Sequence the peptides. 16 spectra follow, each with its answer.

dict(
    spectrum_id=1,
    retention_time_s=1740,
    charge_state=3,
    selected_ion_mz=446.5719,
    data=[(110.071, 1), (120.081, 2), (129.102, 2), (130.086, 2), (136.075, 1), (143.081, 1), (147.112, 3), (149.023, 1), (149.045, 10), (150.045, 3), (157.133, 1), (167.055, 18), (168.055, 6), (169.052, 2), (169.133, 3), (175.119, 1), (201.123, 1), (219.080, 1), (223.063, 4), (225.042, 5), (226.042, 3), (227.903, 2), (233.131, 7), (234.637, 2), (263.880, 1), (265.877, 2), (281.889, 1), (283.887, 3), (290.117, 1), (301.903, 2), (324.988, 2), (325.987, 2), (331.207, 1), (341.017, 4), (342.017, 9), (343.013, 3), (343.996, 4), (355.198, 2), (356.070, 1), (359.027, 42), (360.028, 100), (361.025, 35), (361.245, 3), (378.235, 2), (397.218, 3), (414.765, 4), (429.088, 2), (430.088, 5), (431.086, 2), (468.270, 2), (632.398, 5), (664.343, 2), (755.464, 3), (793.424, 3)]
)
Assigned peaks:
y1 +R: 175.119
y3 +GV: 331.207
y4 +H: 468.270
y4^2: 234.637
y7 +PDL: 793.424
y7^2: 397.218
b2 +AA: 143.081
b3 +M(ox): 290.117
immonium H: 110.071
Suggested sequence: AAM(ox)AALPDLHGVR
ID confidence: probable, 90%

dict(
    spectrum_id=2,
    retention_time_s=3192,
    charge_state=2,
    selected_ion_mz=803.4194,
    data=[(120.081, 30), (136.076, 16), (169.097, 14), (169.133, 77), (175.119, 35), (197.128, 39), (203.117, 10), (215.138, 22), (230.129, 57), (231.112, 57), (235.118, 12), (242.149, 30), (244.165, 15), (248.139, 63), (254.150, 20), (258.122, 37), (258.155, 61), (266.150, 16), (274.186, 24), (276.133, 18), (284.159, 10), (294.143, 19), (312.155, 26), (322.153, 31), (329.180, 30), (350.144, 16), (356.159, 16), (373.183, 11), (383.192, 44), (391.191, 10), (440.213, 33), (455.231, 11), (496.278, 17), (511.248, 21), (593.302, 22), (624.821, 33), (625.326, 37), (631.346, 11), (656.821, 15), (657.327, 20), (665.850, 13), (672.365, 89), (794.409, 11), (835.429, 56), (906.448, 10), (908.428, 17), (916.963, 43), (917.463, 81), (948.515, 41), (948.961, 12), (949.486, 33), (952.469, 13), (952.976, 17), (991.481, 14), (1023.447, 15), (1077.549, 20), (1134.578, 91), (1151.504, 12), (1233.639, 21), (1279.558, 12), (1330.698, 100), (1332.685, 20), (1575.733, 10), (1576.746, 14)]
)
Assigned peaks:
y1 +R: 175.119
y3 +SE: 391.191
y6 +PLA: 672.365
y7 +Y: 835.429
y8 +L: 948.515
y9 +E: 1077.549
y10 +G: 1134.578
y11 +V: 1233.639
y12 +P: 1330.698
y12^2: 665.850
b2 +QF: 276.133
b3 +P: 373.183
y12-NH3^2: 657.327
b2-H2O: 258.122
b3-NH3: 356.159
b4-NH3: 455.231
a2: 248.139
prec-H2O^2: 794.409
internal PVG: 254.150
internal PVGE: 383.192
internal PVGEL: 496.278
immonium F: 120.081
immonium Y: 136.076
Suggested sequence: QFPVGELYPLASER
ID confidence: secure, 99%

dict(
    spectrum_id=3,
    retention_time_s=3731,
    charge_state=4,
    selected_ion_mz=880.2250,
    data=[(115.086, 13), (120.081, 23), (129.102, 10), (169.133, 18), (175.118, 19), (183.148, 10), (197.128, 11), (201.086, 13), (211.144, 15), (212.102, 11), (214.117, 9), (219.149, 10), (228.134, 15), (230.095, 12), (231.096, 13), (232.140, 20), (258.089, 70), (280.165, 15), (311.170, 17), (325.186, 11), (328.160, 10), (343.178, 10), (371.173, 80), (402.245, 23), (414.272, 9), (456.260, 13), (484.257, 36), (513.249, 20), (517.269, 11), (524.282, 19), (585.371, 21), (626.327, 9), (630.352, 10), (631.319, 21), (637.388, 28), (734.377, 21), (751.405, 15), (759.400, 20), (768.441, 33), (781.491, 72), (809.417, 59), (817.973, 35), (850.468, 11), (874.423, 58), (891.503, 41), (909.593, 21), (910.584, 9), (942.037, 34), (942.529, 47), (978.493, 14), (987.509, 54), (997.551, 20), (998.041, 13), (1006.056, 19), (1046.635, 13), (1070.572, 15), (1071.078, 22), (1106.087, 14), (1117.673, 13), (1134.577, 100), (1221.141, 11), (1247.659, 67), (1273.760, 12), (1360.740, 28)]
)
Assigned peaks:
y1 +R: 175.118
y5: 585.371
y7 +PV: 781.491
y8 +K: 909.593
y9 +H: 1046.635
y10 +A: 1117.673
y12 +GV: 1273.760
y12^2: 637.388
y14^2 +FD: 768.441
y15^2 +V: 817.973
y16^2 +F: 891.503
y17^2 +T: 942.037
y18^2 +Q: 1006.056
y19^2 +E: 1070.572
y20^2 +A: 1106.087
y22^2 +TE: 1221.141
b3 +GGL: 228.134
b4 +P: 325.186
b8: 751.405
b28^3: 978.493
y18-NH3^2: 997.551
b8-NH3: 734.377
b14-H2O: 1360.740
internal PVN: 311.170
internal VNN: 328.160
internal PVNNV: 524.282
immonium F: 120.081
y19^2 M+1: 1071.078
Suggested sequence: GGLPVNNVLNVTEAEQTFVFDGVAHKPVPSLLR
ID confidence: secure, 99%

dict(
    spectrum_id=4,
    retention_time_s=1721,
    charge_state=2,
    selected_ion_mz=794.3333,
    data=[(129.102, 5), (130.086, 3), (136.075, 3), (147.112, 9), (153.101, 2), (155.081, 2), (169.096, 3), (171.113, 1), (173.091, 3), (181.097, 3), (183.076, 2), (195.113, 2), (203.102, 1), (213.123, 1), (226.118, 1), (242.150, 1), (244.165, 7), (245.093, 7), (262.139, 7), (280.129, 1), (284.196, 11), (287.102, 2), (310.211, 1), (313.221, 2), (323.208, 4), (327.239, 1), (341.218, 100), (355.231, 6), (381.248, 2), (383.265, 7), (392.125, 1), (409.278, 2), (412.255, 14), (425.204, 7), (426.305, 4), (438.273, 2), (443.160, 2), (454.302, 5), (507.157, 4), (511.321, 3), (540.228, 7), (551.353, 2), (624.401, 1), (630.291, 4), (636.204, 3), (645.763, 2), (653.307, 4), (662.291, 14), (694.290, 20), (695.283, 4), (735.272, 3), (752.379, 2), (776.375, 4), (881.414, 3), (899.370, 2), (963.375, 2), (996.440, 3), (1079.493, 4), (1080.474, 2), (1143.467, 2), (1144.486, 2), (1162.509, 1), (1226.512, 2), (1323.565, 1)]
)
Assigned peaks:
y1 +K: 147.112
y2 +D: 262.139
y3 +Y: 425.204
y4 +D: 540.228
y5 +L: 653.307
y6 +V: 752.379
y7 +E: 881.414
y8 +D: 996.440
y9 +M(ox): 1143.467
y10^2 +M(ox): 645.763
y11^2 +P: 694.290
y1-H2O: 129.102
y1-NH3: 130.086
y10-CH4SO: 1226.512
y11-CH4SO: 1323.565
y11-CH4SO^2: 662.291
b2-H2O: 183.076
b3-H2O: 280.129
a2: 173.091
internal PM(ox)M(ox)D: 507.157
immonium Y: 136.075
Suggested sequence: EAPM(ox)M(ox)DEVLDYDK
ID confidence: secure, 99%

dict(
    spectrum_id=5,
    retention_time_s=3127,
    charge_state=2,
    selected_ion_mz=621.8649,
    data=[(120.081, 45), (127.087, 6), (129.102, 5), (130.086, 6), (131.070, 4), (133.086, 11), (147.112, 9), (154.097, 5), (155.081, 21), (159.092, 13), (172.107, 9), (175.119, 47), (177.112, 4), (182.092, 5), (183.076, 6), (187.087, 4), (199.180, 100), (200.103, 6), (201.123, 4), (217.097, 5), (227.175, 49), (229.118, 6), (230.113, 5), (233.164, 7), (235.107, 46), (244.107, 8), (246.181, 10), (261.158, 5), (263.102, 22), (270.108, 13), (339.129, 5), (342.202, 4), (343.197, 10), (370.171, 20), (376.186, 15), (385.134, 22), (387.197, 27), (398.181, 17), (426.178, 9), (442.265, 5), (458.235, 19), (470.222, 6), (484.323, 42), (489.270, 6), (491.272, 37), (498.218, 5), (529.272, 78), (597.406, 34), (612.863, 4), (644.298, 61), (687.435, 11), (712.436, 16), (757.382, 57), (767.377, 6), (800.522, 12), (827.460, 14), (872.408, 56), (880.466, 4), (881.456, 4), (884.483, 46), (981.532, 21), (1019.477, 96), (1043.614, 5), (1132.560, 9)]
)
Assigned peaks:
y1 +K: 147.112
y2 +V: 246.181
y6: 687.435
y7 +L: 800.522
y9 +GW: 1043.614
b2 +QA: 200.103
y1-H2O: 129.102
y1-NH3: 130.086
b2-H2O: 182.092
b2-NH3: 183.076
b4-NH3: 426.178
b7-H2O: 767.377
b8-H2O: 880.466
b8-NH3: 881.456
a2: 172.107
prec-H2O^2: 612.863
immonium W: 159.092
Suggested sequence: QAGWLTQLVVK
ID confidence: probable, 90%

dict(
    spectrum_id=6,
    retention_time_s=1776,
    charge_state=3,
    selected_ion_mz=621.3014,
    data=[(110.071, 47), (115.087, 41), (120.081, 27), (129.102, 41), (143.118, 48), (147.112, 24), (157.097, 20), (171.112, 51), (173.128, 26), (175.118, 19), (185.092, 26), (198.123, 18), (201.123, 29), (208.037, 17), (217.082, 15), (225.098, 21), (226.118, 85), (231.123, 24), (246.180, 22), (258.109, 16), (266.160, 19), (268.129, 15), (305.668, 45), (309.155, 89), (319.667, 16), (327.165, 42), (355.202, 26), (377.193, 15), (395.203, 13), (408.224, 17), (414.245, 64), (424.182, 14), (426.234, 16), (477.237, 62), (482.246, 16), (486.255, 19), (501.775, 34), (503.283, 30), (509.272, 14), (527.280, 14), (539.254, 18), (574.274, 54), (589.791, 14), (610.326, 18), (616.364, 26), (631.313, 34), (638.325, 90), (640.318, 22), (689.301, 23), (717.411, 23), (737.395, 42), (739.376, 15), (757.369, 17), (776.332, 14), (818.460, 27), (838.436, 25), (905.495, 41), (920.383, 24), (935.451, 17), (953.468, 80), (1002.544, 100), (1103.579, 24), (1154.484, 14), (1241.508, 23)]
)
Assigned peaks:
y1 +R: 175.118
y4 +PAA: 414.245
y5 +C(cam): 574.274
y6 +D: 689.301
y7 +S: 776.332
y9 +GS: 920.383
y11 +SF: 1154.484
y12 +S: 1241.508
b2 +VA: 171.112
a2: 143.118
immonium H: 110.071
immonium F: 120.081
Suggested sequence: VALLSHSSFGSSDC(cam)PAAR
ID confidence: secure, 99%

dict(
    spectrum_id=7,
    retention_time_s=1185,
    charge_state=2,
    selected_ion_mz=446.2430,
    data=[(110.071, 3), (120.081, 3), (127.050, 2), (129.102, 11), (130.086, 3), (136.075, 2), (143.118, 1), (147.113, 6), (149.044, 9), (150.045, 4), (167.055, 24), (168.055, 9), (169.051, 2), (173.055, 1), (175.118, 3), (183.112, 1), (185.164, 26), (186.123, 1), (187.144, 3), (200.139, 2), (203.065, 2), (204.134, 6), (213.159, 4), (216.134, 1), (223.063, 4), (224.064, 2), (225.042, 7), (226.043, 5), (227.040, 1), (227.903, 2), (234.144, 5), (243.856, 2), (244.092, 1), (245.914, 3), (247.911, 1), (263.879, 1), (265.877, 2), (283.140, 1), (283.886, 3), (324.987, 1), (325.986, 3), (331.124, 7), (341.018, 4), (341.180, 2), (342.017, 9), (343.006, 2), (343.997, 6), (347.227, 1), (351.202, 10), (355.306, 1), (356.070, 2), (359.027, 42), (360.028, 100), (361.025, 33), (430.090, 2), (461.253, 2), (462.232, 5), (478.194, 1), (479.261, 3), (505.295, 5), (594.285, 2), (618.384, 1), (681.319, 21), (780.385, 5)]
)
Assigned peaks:
y1 +K: 147.113
y2 +S: 234.144
y3 +I: 347.227
y5 +SA: 505.295
y6 +L: 618.384
b2 +GD: 173.055
y1-H2O: 129.102
y1-NH3: 130.086
y2-H2O: 216.134
Suggested sequence: GDTLSAISK
ID confidence: probable, 90%

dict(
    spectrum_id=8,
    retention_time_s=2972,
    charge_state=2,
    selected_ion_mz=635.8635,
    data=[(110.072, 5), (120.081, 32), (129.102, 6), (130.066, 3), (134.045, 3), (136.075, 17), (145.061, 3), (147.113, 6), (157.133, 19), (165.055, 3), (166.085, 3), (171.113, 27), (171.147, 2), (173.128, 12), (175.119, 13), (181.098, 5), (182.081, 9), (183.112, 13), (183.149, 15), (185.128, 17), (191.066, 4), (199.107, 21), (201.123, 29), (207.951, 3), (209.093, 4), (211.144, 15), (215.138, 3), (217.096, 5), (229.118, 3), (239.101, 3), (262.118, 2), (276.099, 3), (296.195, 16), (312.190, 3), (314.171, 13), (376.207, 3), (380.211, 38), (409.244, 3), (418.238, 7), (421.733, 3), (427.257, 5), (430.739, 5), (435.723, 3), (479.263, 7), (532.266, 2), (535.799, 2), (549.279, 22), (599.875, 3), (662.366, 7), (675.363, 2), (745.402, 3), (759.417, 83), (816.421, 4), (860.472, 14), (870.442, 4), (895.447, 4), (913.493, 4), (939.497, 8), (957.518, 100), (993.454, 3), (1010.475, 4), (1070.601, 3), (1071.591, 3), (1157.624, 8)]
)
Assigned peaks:
y1 +R: 175.119
y4 +SGV: 418.238
y5 +M: 549.279
y6 +I: 662.366
y7 +P: 759.417
y7^2: 380.211
y8 +T: 860.472
y8^2: 430.739
y9 +P: 957.518
y9^2: 479.263
y10 +L: 1070.601
y10^2: 535.799
y11 +S: 1157.624
b2 +IS: 201.123
y8-H2O^2: 421.733
y9-H2O: 939.497
b2-H2O: 183.112
b3-H2O: 296.195
a2: 173.128
internal SG: 145.061
internal PT-CO: 171.113
internal PT-H2O: 181.098
internal LP-CO: 183.149
internal PT: 199.107
internal LP: 211.144
internal MSG: 276.099
internal LPT: 312.190
internal LPTP: 409.244
Suggested sequence: ISLPTPIMSGVR
ID confidence: secure, 99%

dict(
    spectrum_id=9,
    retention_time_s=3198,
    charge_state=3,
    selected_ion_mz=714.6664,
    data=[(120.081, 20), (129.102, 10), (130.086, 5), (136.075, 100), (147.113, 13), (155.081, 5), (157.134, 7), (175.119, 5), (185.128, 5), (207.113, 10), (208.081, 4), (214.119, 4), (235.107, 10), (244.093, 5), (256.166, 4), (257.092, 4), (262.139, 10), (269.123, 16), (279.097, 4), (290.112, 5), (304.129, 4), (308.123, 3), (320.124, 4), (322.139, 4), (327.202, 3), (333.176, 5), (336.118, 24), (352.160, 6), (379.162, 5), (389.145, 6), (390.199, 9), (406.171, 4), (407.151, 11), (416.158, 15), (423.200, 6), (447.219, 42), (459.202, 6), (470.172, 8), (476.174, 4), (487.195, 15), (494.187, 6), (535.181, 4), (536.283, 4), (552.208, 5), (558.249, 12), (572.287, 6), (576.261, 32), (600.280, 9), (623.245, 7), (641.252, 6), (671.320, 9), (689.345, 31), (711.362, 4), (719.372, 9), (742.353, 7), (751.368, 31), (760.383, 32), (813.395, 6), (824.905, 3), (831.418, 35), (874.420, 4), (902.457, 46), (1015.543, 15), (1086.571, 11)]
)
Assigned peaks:
y1 +K: 147.113
y2 +D: 262.139
y3 +A: 333.176
y4 +G: 390.199
y5 +G: 447.219
y6 +E: 576.261
y7 +I: 689.345
y8 +A: 760.383
y9 +A: 831.418
y10 +A: 902.457
y11 +L: 1015.543
y12 +A: 1086.571
y16^2: 751.368
y17^2 +F: 824.905
b3 +GDY: 336.118
b4 +A: 407.151
b5 +S: 494.187
b6 +F: 641.252
y1-H2O: 129.102
y1-NH3: 130.086
y6-H2O: 558.249
y16-CH4SO^2: 719.372
b4-H2O: 389.145
b5-H2O: 476.174
b6-H2O: 623.245
a3: 308.123
a4: 379.162
internal PG: 155.081
internal AL-CO: 157.134
internal AL: 185.128
internal YA-CO: 207.113
internal AAA: 214.119
internal YA: 235.107
internal EGG: 244.093
internal ALA: 256.166
internal PGN: 269.123
internal DY: 279.097
internal YAS-H2O: 304.129
internal YAS: 322.139
internal ALAA: 327.202
internal PGNM(ox): 416.158
internal PGNM(ox)A: 487.195
internal PGNM(ox)AL: 600.280
immonium F: 120.081
immonium Y: 136.075
Suggested sequence: GDYASFPGNM(ox)ALAAAIEGGADK
ID confidence: secure, 99%

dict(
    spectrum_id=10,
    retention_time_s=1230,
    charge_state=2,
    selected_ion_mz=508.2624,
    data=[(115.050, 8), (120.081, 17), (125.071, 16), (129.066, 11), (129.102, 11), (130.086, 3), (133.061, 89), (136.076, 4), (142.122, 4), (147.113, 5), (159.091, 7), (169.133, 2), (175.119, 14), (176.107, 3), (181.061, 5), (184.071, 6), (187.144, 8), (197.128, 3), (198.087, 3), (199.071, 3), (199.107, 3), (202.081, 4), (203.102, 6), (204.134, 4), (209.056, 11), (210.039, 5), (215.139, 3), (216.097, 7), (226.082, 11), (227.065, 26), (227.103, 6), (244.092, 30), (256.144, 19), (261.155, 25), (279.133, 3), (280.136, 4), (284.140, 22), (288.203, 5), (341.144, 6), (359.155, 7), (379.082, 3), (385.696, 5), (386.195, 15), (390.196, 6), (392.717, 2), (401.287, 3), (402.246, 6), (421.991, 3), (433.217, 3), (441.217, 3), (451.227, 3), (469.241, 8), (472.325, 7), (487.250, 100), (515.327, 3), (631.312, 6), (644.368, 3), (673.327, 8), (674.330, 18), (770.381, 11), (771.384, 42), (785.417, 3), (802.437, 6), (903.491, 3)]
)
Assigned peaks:
y1 +R: 175.119
y2 +L: 288.203
y4 +GG: 402.246
y5 +L: 515.327
y6 +E: 644.368
b2 +AG: 129.066
Suggested sequence: AGGGEELGGLR
ID confidence: probable, 90%

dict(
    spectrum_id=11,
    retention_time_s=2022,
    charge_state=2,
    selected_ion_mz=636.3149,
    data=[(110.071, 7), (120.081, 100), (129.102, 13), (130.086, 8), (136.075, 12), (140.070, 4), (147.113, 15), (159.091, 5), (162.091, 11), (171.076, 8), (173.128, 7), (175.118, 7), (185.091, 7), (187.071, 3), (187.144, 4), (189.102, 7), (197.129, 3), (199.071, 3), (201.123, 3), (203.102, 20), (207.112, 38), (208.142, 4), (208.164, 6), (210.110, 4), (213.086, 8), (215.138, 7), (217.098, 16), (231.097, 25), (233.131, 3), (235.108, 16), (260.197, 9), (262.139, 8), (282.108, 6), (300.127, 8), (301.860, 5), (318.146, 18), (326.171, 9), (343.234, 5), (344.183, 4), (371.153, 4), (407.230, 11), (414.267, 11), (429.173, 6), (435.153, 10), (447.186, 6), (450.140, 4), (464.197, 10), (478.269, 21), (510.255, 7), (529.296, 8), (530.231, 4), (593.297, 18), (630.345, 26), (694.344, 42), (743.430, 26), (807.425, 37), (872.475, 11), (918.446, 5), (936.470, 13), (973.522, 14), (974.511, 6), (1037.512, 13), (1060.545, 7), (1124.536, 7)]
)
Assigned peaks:
y1 +K: 147.113
y2 +I: 260.197
y3 +M(ox): 407.230
y4 +A: 478.269
y5 +D: 593.297
y6 +T: 694.344
y7 +L: 807.425
y8 +E: 936.470
y9 +T: 1037.512
b2 +FS: 235.108
y1-H2O: 129.102
y1-NH3: 130.086
y3-CH4SO: 343.234
y4-CH4SO: 414.267
y5-CH4SO: 529.296
y6-CH4SO: 630.345
y7-CH4SO: 743.430
y8-CH4SO: 872.475
y9-CH4SO: 973.522
y9-H2O^2: 510.255
y10-CH4SO: 1060.545
b2-H2O: 217.098
b3-H2O: 318.146
b4-H2O: 447.186
a2: 207.112
internal DA: 187.071
internal LT-CO: 187.144
internal LT-H2O: 197.129
internal TE-CO: 203.102
internal TE-H2O: 213.086
internal LT: 215.138
internal TE: 231.097
internal TEL-H2O: 326.171
internal TEL: 344.183
internal TDAM(ox): 435.153
immonium F: 120.081
Suggested sequence: FSTELTDAM(ox)IK
ID confidence: secure, 99%

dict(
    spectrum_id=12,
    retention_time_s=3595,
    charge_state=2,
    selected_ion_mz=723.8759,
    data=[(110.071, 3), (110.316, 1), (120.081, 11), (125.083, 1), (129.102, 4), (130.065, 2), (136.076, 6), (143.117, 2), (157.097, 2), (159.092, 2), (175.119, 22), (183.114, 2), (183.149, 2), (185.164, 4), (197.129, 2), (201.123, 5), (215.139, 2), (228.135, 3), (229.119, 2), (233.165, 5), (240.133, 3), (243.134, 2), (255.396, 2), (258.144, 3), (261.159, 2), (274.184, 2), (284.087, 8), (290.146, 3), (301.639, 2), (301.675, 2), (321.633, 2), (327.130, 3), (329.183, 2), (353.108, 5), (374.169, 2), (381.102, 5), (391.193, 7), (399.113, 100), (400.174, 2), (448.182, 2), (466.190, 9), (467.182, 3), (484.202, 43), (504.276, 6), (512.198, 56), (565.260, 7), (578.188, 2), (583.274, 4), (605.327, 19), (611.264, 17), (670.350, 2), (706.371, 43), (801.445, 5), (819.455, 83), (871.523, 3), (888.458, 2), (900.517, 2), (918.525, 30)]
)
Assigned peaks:
y1 +R: 175.119
y2 +D: 290.146
y3 +T: 391.193
y4 +L: 504.276
y5 +T: 605.327
y6 +T: 706.371
y7 +L: 819.455
y8 +V: 918.525
y3-NH3: 374.169
y7-H2O: 801.445
y8-H2O: 900.517
b3-NH3: 284.087
b4-NH3: 399.113
b5-NH3: 512.198
b6-NH3: 611.264
internal LT-H2O: 197.129
internal DL-CO: 201.123
internal LT: 215.139
internal DL: 229.119
Suggested sequence: QGDDLVLTTLTDR
ID confidence: secure, 99%

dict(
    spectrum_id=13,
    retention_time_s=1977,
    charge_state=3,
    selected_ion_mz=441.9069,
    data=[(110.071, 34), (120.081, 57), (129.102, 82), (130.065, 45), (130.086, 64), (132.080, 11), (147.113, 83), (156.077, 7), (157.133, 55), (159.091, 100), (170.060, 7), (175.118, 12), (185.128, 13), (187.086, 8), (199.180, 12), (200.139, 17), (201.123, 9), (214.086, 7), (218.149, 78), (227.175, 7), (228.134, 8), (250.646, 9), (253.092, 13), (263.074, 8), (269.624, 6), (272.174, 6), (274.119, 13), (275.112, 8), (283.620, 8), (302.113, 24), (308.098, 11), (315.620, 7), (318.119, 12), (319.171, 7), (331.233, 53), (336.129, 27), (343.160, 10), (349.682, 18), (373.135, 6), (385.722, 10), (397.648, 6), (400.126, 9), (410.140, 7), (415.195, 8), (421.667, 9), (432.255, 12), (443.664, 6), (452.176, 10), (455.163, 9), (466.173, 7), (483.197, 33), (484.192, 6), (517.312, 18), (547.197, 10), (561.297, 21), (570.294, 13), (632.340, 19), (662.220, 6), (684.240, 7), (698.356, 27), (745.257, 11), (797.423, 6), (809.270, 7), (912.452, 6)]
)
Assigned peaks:
y1 +R: 175.118
y3 +SG: 319.171
y4 +I: 432.255
y5 +E: 561.297
y6 +H: 698.356
y6^2: 349.682
y7 +V: 797.423
y8 +D: 912.452
y11^2 +GGL: 570.294
b2 +AL: 185.128
a2: 157.133
immonium H: 110.071
Suggested sequence: ALGGLDVHEISGR
ID confidence: secure, 99%

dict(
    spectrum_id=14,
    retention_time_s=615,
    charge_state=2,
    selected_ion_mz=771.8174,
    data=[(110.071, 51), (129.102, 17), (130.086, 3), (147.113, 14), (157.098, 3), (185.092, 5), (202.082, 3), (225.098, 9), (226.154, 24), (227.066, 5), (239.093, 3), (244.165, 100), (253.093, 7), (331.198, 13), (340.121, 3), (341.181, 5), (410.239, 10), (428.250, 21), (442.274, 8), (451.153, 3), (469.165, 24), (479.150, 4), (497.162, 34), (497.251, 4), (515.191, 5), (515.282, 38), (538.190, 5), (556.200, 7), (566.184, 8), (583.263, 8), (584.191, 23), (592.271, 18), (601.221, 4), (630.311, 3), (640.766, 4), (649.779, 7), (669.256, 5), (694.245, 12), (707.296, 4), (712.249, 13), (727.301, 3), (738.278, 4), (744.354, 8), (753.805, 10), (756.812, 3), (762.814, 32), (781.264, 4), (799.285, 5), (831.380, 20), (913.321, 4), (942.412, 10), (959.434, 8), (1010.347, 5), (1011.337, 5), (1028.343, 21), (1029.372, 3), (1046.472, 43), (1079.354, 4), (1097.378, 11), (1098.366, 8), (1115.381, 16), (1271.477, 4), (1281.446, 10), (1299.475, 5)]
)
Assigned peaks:
y1 +K: 147.113
y2 +P: 244.165
y3 +S: 331.198
y4 +P: 428.250
y5 +S: 515.282
y6 +D: 630.311
y7 +N: 744.354
y8 +S: 831.380
y9 +Q: 959.434
y10 +S: 1046.472
y11^2 +H: 592.271
y12^2 +D: 649.779
y13^2 +D: 707.296
b4: 497.162
b5 +S: 584.191
b6 +Q: 712.249
b7 +S: 799.285
b8 +N: 913.321
b9 +D: 1028.343
b10 +S: 1115.381
b12 +PS: 1299.475
y1-H2O: 129.102
y1-NH3: 130.086
y2-H2O: 226.154
y4-H2O: 410.239
y9-NH3: 942.412
y11-H2O^2: 583.263
y12-H2O^2: 640.766
b2-H2O: 227.066
b4-H2O: 479.150
b5-H2O: 566.184
b6-H2O: 694.245
b7-H2O: 781.264
b9-H2O: 1010.347
b9-NH3: 1011.337
b10-H2O: 1097.378
b10-NH3: 1098.366
b12-H2O: 1281.446
a4: 469.165
a5: 556.200
a12: 1271.477
prec-H2O^2: 762.814
internal SP-CO: 157.098
internal SP: 185.092
internal SN: 202.082
internal HS: 225.098
internal DH: 253.093
immonium H: 110.071
Suggested sequence: (ac)-SDDHSQSNDSPSPK
ID confidence: secure, 99%

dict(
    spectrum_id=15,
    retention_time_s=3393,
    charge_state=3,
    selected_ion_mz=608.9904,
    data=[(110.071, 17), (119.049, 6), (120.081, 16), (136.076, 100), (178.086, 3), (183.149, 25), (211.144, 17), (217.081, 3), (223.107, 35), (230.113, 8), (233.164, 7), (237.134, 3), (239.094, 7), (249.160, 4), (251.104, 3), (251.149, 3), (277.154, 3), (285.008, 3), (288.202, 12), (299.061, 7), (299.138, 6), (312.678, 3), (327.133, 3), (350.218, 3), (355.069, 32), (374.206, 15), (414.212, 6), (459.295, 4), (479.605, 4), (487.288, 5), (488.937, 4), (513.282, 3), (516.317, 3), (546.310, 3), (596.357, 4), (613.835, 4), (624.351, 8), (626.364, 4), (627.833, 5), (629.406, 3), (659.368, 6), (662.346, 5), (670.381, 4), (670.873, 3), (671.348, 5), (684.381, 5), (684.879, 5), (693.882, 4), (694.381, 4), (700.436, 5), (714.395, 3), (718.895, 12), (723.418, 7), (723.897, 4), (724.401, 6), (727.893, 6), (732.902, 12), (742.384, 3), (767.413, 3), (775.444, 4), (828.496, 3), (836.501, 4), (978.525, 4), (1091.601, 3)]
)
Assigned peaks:
y2 +LR: 288.202
y4 +LD: 516.317
y5 +I: 629.406
y6 +A: 700.436
y7 +Q: 828.496
b2 +YY: 327.133
y12-H2O^2: 684.381
a2: 299.138
immonium Y: 136.076
y12-H2O^2 M+1: 684.879
Suggested sequence: YYLTEQQAQAILDLR
ID confidence: probable, 90%

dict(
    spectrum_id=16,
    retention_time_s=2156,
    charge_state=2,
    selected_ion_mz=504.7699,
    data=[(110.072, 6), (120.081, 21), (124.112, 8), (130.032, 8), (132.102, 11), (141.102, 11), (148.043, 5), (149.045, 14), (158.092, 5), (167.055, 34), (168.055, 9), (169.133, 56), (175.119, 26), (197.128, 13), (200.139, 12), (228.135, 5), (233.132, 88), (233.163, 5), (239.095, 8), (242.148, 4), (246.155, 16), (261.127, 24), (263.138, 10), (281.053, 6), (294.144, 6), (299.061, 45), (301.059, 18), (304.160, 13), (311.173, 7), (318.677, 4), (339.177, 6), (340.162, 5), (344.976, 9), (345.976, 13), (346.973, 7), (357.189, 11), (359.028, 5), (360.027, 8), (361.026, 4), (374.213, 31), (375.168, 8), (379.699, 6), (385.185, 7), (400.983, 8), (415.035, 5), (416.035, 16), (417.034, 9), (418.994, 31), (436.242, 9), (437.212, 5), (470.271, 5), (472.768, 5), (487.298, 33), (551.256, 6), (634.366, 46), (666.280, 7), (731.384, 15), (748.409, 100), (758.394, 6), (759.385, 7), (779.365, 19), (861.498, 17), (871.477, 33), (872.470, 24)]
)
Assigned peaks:
y1 +R: 175.119
y2 +A: 246.155
y3 +Q: 374.213
y4 +L: 487.298
y5 +F: 634.366
y6 +N: 748.409
y7 +L: 861.498
b2 +M(ox)L: 261.127
b3 +N: 375.168
y1-NH3: 158.092
y3-NH3: 357.189
y4-NH3: 470.271
y6-NH3: 731.384
b2-CH4SO: 197.128
b3-CH4SO: 311.173
a2: 233.132
prec-CH4SO^2: 472.768
internal LN-CO: 200.139
internal LN: 228.135
internal LQ: 242.148
immonium F: 120.081
Suggested sequence: M(ox)LNFLQAR
ID confidence: secure, 99%

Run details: Proteins were digested with trypsin. The mass spectrometer used was Q Exactive, with HCD as the fragmentation method.